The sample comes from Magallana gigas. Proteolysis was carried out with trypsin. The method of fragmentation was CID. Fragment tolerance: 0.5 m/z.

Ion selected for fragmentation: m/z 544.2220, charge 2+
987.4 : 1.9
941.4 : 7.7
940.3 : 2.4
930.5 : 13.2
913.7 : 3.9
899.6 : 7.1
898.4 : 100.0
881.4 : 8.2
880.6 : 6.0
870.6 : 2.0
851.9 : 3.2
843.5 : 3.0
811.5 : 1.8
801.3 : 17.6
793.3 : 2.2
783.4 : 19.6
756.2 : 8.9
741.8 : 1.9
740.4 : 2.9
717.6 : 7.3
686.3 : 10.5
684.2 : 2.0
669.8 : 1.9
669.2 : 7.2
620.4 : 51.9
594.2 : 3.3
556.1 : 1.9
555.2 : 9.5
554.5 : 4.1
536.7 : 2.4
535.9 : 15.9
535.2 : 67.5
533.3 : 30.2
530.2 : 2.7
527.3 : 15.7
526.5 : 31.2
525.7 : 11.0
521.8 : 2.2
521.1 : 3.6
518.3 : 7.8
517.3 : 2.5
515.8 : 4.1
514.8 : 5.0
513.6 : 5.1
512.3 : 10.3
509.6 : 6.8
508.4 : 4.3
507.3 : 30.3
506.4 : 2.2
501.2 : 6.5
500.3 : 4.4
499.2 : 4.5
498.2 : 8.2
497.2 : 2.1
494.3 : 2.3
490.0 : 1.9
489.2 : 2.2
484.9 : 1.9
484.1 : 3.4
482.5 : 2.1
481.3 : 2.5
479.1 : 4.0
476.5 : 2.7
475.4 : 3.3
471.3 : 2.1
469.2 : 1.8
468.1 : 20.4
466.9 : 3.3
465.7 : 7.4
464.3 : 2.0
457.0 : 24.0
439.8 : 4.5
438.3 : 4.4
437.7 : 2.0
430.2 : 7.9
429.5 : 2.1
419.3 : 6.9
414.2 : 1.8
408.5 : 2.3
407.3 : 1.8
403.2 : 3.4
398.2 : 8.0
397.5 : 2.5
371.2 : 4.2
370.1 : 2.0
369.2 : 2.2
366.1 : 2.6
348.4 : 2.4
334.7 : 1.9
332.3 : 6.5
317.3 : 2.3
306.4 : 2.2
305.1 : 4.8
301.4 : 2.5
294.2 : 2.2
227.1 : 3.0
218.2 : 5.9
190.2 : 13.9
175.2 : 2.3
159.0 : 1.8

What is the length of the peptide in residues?
Number of residues: 10.

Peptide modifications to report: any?
Yes, report acetylation on the N-terminus and oxidation on M1.

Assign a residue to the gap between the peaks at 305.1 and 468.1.
Observed 163.0, residue mass 163.1, matched to tyrosine (Y).

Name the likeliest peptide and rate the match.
{"(+42.01)-M(+15.99)DYSGGSNAK": "99%"}

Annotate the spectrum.
898.4: y9, 535.2: precursor-H2O 2+, 620.4: y7, 533.3: y6, 468.1: b3, 783.4: y8, 190.2: b1, 555.2: b4, 756.2: b7, 881.4: y9-NH3, 941.4: b9, 669.2: b6, 899.6: y9 isotope, 419.3: y4, 332.3: y3, 218.2: y2, 305.1: b2, 594.2: b5-H2O, 556.1: b4 isotope, 469.2: b3 isotope

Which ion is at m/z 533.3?
The annotation at m/z 533.3 is y6, which stands for the last 6 residues (GGSNAK), charge 1+.

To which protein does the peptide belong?
Mitochondrial import inner membrane translocase subunit (CGI_10011086, K1RCL2), residues 1 to 10.

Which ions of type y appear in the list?
y2, y3, y4, y6, y7, y8 and y9.

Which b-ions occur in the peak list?
b1, b2, b3, b4, b6, b7 and b9.